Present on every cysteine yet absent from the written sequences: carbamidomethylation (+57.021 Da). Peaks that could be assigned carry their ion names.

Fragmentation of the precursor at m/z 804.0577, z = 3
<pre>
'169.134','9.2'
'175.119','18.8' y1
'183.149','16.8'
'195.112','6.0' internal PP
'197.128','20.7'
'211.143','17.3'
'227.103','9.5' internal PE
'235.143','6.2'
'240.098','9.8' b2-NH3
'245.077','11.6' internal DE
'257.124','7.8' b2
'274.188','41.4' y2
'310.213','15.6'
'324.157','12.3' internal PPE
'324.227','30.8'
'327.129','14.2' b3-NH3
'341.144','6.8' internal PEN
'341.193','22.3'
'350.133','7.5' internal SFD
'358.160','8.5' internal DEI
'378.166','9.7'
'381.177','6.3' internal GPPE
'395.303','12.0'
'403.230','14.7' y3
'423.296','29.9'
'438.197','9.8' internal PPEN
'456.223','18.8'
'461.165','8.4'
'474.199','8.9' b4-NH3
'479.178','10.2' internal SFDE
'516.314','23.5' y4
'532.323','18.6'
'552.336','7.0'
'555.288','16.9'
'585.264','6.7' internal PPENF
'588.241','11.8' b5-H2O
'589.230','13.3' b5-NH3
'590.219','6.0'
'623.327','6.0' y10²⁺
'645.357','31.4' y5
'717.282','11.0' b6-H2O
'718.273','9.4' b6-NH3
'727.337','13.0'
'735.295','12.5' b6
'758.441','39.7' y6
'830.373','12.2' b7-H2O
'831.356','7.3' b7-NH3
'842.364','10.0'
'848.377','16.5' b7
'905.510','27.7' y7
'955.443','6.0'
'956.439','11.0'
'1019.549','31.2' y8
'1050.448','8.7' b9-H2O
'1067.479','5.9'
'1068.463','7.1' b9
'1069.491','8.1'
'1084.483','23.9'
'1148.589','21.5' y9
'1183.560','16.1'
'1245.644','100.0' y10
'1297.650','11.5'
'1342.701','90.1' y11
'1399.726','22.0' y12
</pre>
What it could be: {"QQSFDEIYGPPENFLEIEVR": 0.99}
Modifications: none
Theoretical neutral mass: 2409.1489 Da
Precursor error: +1.0 ppm
Bond coverage: 15 of 19
Measured neutral mass: 2409.151 Da
Order not shown by the fragments: S3-E6

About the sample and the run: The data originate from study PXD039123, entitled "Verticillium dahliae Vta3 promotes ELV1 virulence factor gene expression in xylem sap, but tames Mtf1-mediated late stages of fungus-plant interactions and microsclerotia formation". Sample from Verticillium dahliae JR2. Digestion enzyme: trypsin. MS instrument: Q Exactive HF. Multiply charged fragments may be listed at their singly charged m/z, since the data were charge-deconvoluted.